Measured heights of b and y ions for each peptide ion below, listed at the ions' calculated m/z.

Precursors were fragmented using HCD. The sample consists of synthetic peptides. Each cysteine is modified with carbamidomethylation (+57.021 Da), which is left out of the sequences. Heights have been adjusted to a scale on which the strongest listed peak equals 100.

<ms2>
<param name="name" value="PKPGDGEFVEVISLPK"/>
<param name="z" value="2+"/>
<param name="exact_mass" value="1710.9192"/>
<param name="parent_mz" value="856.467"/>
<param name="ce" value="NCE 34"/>
<x>147.11 226.15 244.17 357.25 444.28 495.26 528.75 557.37 578.29 656.43 681.32 734.89 743.89 785.48 807.94 828.39 884.55 927.46 1031.61 1056.50 1155.57 1160.66 1217.68 1268.65 1332.70 1355.68 1389.73 1468.77 1486.78</x>
<y>15 58 100 11 15 4 4 8 3 8 3 4 77 13 13 3 11 3 16 9 11 3 12 5 7 4 15 11 52</y>
<ion>"y_1+" "b_2+" "y_2+" "y_3+" "y_4+" "b_5+" "b_10++" "y_5+" "b_11++" "y_6+" "b_7+" "b_14++" "y_14++" "y_7+" "y_15++" "b_8+" "y_8+" "b_9+" "y_9+" "b_10+" "b_11+" "y_10+" "y_11+" "b_12+" "y_12+" "b_13+" "y_13+" "b_14+" "y_14+"</ion>
</ms2>

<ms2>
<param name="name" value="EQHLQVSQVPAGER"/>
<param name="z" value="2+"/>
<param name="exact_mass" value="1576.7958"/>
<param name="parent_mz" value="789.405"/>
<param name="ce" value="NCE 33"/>
<x>175.12 258.11 304.16 361.18 395.17 432.22 508.25 525.27 529.27 609.32 628.34 636.31 660.85 724.88 735.38 756.40 822.41 843.43 942.50 950.47 1049.54 1070.56 1146.59 1183.64 1320.70 1403.69</x>
<y>16 5 1 1 76 4 20 5 66 1 16 19 32 1 11 13 3 79 63 5 7 100 1 63 13 1</y>
<ion>"y_1+" "b_2+" "y_2+" "y_3+" "b_3+" "y_4+" "b_4+" "b_9++" "y_5+" "b_11++" "y_6+" "b_5+" "y_12++" "y_13++" "b_6+" "y_7+" "b_7+" "y_8+" "y_9+" "b_8+" "b_9+" "y_10+" "b_10+" "y_11+" "y_12+" "b_13+"</ion>
</ms2>

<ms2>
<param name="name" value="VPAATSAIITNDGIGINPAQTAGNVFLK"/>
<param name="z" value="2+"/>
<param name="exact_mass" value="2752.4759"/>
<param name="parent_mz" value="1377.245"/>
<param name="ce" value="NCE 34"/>
<x>147.11 339.20 407.27 440.25 598.32 677.40 711.40 849.48 1145.63 1259.67</x>
<y>21 44 53 33 95 52 70 52 100 33</y>
<ion>"y_1+" "b_4+" "y_3+" "b_5+" "b_7+" "y_6+" "b_8+" "y_8+" "y_11+" "y_12+"</ion>
</ms2>

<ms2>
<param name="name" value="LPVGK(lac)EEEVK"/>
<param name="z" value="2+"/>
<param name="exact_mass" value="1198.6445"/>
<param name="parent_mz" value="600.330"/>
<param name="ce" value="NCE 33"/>
<x>147.11 211.14 246.18 310.21 367.23 375.22 495.26 504.27 543.79 567.35 633.31 696.39 825.44 833.43 890.45 954.48 989.51 1053.55 1086.57</x>
<y>22 19 12 3 1 5 3 5 100 2 7 2 2 5 58 6 53 1 24</y>
<ion>"y_1+" "b_2+" "y_2+" "b_3+" "b_4+" "y_3+" "y_8++" "y_4+" "y_9++" "b_5+" "y_5+" "b_6+" "b_7+" "y_6+" "y_7+" "b_8+" "y_8+" "b_9+" "y_9+"</ion>
</ms2>

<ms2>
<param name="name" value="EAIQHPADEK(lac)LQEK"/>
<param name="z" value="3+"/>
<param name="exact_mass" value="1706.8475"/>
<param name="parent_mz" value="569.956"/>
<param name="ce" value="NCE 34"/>
<x>147.11 201.09 259.15 276.16 290.15 314.17 359.21 404.21 481.25 517.30 565.29 579.29 633.82 697.85 717.41 747.38 754.39 789.91 846.46 961.48 1032.52 1129.57 1266.63</x>
<y>31 10 5 24 2 1 5 21 1 61 25 2 18 3 26 23 9 4 16 20 15 100 6</y>
<ion>"y_1+" "b_2+" "y_4++" "y_2+" "b_5++" "b_3+" "y_5++" "y_3+" "y_7++" "y_4+" "y_9++" "b_5+" "y_10++" "y_11++" "y_5+" "b_7+" "y_12++" "y_13++" "y_6+" "y_7+" "y_8+" "y_9+" "y_10+"</ion>
</ms2>

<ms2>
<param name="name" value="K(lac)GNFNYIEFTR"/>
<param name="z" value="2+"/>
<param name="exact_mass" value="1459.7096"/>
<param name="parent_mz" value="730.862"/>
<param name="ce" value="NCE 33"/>
<x>175.12 258.14 276.17 372.19 423.24 519.26 552.28 633.30 665.36 796.36 828.43 909.45 942.47 1038.49 1089.54 1185.56 1203.58 1260.60</x>
<y>27 42 21 73 48 23 75 5 79 7 80 2 100 1 75 2 67 91</y>
<ion>"y_1+" "b_2+" "y_2+" "b_3+" "y_3+" "b_4+" "y_4+" "b_5+" "y_5+" "b_6+" "y_6+" "b_7+" "y_7+" "b_8+" "y_8+" "b_9+" "y_9+" "y_10+"</ion>
</ms2>

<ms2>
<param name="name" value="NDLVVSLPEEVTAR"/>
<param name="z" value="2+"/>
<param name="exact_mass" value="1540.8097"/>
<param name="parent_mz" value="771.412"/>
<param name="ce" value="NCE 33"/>
<x>175.12 230.08 246.16 343.16 347.20 401.21 442.23 446.27 501.27 541.30 575.31 628.33 704.36 801.41 914.49 1001.53 1100.59 1199.66 1312.75 1367.71</x>
<y>15 48 2 100 3 1 24 7 1 2 8 1 2 80 20 74 92 32 3 1</y>
<ion>"y_1+" "b_2+" "y_2+" "b_3+" "y_3+" "y_7++" "b_4+" "y_4+" "y_9++" "b_5+" "y_5+" "b_6+" "y_6+" "y_7+" "y_8+" "y_9+" "y_10+" "y_11+" "y_12+" "b_13+"</ion>
</ms2>

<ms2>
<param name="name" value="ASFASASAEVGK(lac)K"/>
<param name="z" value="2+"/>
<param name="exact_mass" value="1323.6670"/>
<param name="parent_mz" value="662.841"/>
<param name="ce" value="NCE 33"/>
<x>147.11 159.08 306.14 347.23 377.18 404.25 464.21 503.32 589.79 632.36 703.40 790.43 861.47 921.43 948.50 1019.54 1166.61 1178.57</x>
<y>54 14 35 21 9 42 4 30 4 16 23 68 36 13 100 53 12 33</y>
<ion>"y_1+" "b_2+" "b_3+" "y_2+" "b_4+" "y_3+" "b_5+" "y_4+" "b_12++" "y_5+" "y_6+" "y_7+" "y_8+" "b_10+" "y_9+" "y_10+" "y_11+" "b_12+"</ion>
</ms2>

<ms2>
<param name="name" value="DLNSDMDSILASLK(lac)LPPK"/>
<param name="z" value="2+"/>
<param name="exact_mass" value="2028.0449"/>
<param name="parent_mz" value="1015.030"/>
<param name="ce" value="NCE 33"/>
<x>147.11 229.12 244.17 341.22 343.16 430.19 454.30 545.22 654.42 676.26 767.50 791.29 854.53 878.32 925.57 991.40 1038.66 1104.49 1151.74 1238.77 1353.80 1484.84 1599.87 1686.90 1785.89</x>
<y>4 12 22 100 25 4 9 5 3 2 3 1 8 3 11 1 15 1 3 4 5 3 1 1 1</y>
<ion>"y_1+" "b_2+" "y_2+" "y_3+" "b_3+" "b_4+" "y_4+" "b_5+" "y_5+" "b_6+" "y_6+" "b_7+" "y_7+" "b_8+" "y_8+" "b_9+" "y_9+" "b_10+" "y_10+" "y_11+" "y_12+" "y_13+" "y_14+" "y_15+" "b_16+"</ion>
</ms2>

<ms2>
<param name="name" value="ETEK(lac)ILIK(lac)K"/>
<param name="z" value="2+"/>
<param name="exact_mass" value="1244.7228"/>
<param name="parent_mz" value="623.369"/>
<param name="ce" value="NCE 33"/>
<x>147.11 231.10 347.23 443.80 460.31 560.26 573.40 673.34 686.48 886.60 1015.64</x>
<y>40 10 100 5 49 4 69 4 56 20 15</y>
<ion>"y_1+" "b_2+" "y_2+" "y_6++" "y_3+" "b_4+" "y_4+" "b_5+" "y_5+" "y_6+" "y_7+"</ion>
</ms2>

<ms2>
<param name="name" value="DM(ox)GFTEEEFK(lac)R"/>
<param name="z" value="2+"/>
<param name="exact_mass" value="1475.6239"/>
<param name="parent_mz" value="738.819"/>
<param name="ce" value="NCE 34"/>
<x>175.12 263.07 320.09 375.24 467.16 522.30 651.35 780.39 909.43 1010.48 1157.55 1214.57</x>
<y>31 44 42 10 4 15 24 34 36 100 19 84</y>
<ion>"y_1+" "b_2+" "b_3+" "y_2+" "b_4+" "y_3+" "y_4+" "y_5+" "y_6+" "y_7+" "y_8+" "y_9+"</ion>
</ms2>

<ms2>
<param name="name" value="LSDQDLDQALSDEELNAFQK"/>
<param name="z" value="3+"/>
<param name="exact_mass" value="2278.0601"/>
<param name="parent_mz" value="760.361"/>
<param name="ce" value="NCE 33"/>
<x>147.11 201.12 247.14 275.17 316.15 422.24 444.21 493.28 559.24 607.32 672.32 720.40 787.35 804.38 849.45 915.41 978.49 986.44 1093.52 1099.53 1180.55 1293.63</x>
<y>25 30 15 26 8 40 11 38 34 56 26 43 27 10 45 24 26 45 37 8 100 21</y>
<ion>"y_1+" "b_2+" "y_4++" "y_2+" "b_3+" "y_3+" "b_4+" "y_4+" "b_5+" "y_5+" "b_6+" "y_6+" "b_7+" "y_14++" "y_7+" "b_8+" "y_8+" "b_9+" "y_9+" "b_10+" "y_10+" "y_11+"</ion>
</ms2>

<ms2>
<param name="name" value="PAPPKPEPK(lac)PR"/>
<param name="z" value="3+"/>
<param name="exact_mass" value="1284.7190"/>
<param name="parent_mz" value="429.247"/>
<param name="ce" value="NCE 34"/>
<x>136.59 169.10 175.12 266.15 272.17 285.17 294.68 359.20 363.20 398.22 462.27 472.29 491.30 510.80 556.31 559.32 569.34 594.84 698.38 717.39 795.44 923.53 1020.58 1117.64</x>
<y>1 25 4 4 12 9 1 1 2 9 7 3 1 7 1 41 72 2 8 1 100 11 29 1</y>
<ion>"y_2++" "b_2+" "y_1+" "b_3+" "y_2+" "y_4++" "b_6++" "b_7++" "b_4+" "y_6++" "y_7++" "y_3+" "b_5+" "y_8++" "b_10++" "y_9++" "y_4+" "y_10++" "y_5+" "b_7+" "y_6+" "y_7+" "y_8+" "y_9+"</ion>
</ms2>

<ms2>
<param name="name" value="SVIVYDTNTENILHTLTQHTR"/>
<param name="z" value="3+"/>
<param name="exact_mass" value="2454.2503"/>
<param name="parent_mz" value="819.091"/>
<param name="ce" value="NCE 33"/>
<x>175.12 187.11 276.17 300.19 399.26 413.23 541.28 642.33 755.42 782.42 839.44 856.46 889.96 947.47 993.52 1029.01 1078.54 1106.61 1135.08 1219.69 1333.73 1462.78</x>
<y>37 100 6 99 20 18 10 21 19 17 23 51 44 44 83 79 52 55 10 19 23 11</y>
<ion>"y_1+" "b_2+" "y_2+" "b_3+" "b_4+" "y_3+" "y_4+" "y_5+" "y_6+" "y_13++" "y_14++" "y_7+" "y_15++" "y_16++" "y_8+" "y_17++" "y_18++" "y_9+" "y_19++" "y_10+" "y_11+" "y_12+"</ion>
</ms2>